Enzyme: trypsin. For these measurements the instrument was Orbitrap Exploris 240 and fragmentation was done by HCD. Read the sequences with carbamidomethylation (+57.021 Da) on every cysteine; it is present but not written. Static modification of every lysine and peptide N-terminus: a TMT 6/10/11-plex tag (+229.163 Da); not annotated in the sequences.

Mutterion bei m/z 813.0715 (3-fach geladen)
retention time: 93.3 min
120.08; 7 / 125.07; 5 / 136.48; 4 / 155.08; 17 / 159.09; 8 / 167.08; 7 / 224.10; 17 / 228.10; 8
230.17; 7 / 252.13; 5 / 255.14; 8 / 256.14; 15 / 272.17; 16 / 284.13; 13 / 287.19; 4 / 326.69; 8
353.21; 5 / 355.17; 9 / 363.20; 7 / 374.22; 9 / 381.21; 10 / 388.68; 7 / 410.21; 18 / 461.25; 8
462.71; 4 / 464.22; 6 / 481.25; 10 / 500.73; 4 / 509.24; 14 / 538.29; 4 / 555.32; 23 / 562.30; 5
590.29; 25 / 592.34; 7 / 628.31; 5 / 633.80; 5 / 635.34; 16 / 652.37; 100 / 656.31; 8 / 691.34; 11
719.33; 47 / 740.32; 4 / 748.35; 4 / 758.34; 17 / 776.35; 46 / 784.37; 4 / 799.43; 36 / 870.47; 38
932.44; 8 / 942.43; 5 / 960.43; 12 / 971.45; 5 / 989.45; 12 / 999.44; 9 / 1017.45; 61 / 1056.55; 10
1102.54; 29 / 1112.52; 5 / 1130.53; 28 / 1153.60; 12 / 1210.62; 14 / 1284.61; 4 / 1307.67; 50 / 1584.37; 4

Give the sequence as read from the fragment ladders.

Since the precursor at m/z 813.0715 has charge 3+, its neutral mass is 2436.193 Da.

y series, read from the C-terminus, beginning at water plus a proton (19.018):
y2 272.17: +253.15 = a gap that fits P + R (order open)
y ion 555.32: +283.15 = a gap that fits P + W (order open)
y ion 652.37: +97.05 = P
y ion 799.43: +147.06 = F
y ion 870.47: +71.04 = A
y ion 1056.55: +186.08 = W
y ion 1153.60: +97.05 = P
y ion 1210.62: +57.02 = G
y ion 1307.67: +97.05 = P
Mass difference, last y ion to MH+: 1129.53 = an unread stretch

For the b series, read from the N-terminus and start from a proton (1.007):
b1 287.19: +286.18 = G with the terminal +229.16
b2 374.22: +87.03 = S
b3 461.25: +87.03 = S
b4 590.29: +129.04 = E
b5 719.33: +129.04 = E
b6 776.35: +57.02 = G
b8 960.43: +184.08 = a gap that fits P + S (order open)
b9 1017.45: +57.02 = G
b10 1130.53: +113.08 = L/I
b12 1284.61: +154.08 = a gap that fits G + P (order open)

Reading, N- to C-terminus: GSSEEG{184.08}GLPGPWAFP{283.15}{253.15} (unresolved stretches are given as masses). I and L are not distinguished.

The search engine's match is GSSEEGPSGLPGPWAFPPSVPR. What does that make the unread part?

PS weighs 184.085, for the gap of 184.08.
PSV weighs 283.153, for the gap of 283.15.
PR weighs 253.154, for the gap of 253.15.
The peptide's calculated mass is 2436.228 Da.

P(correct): 99%
Peak identities: 120.08 (F immonium); 155.08 (internal GP); 159.09 (W immonium); 230.17 (intact tag); 252.13 (internal PGP); 255.14 (y2-NH3+); 256.14 (internal PW-CO); 272.17 (y2+); 284.13 (internal PW); 287.19 (b1+); 326.69 (y6++); 355.17 (internal PWA); 374.22 (b2+); 381.21 (internal PPSV); 461.25 (b3+); 509.24 (internal PGPWA); 538.29 (y5-NH3+); 555.32 (y5+); 562.30 (a4+); 590.29 (b4+); 635.34 (y6-NH3+); 652.37 (y6+); 656.31 (internal PGPWAF); 691.34 (a5+); 719.33 (b5+); 748.35 (a6+); 758.34 (b6-H2O+); 776.35 (b6+); 799.43 (y7+); 870.47 (y8+); 932.44 (a8+); 942.43 (b8-H2O+); 960.43 (b8+); 989.45 (a9+); 999.44 (b9-H2O+); 1017.45 (b9+); 1056.55 (y9+); 1102.54 (a10+); 1112.52 (b10-H2O+); 1130.53 (b10+); 1153.60 (y10+); 1210.62 (y11+); 1284.61 (b12+); 1307.67 (y12+)